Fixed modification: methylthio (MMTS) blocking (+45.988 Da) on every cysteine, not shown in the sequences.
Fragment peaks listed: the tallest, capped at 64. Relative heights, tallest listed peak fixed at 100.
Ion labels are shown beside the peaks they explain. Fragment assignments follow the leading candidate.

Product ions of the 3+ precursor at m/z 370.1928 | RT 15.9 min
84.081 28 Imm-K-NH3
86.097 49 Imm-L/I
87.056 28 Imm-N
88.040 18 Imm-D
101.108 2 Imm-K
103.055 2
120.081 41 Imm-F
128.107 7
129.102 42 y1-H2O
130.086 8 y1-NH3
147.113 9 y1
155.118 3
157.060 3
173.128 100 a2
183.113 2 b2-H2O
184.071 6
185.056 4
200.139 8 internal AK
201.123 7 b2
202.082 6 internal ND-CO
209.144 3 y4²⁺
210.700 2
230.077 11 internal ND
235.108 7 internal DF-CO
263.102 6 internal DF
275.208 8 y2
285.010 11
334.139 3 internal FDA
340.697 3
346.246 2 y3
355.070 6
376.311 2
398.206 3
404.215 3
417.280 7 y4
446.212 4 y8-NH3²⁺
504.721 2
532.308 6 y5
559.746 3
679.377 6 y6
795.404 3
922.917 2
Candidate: SLNDFDAAKK [very strong]
PTMs: none | Chemical formula: C48H77N13O17 | Theoretical neutral mass: 1107.5560 Da | Mass error: +0.5 ppm | Bond coverage: 7 of 9 | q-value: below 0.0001

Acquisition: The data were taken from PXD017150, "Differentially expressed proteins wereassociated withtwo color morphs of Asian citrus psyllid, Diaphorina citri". The material is from Diaphorina citri. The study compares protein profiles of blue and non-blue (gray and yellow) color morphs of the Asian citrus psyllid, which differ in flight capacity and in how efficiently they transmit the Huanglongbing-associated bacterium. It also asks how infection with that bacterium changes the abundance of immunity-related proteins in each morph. Digested with trypsin. Spectra from Q Exactive.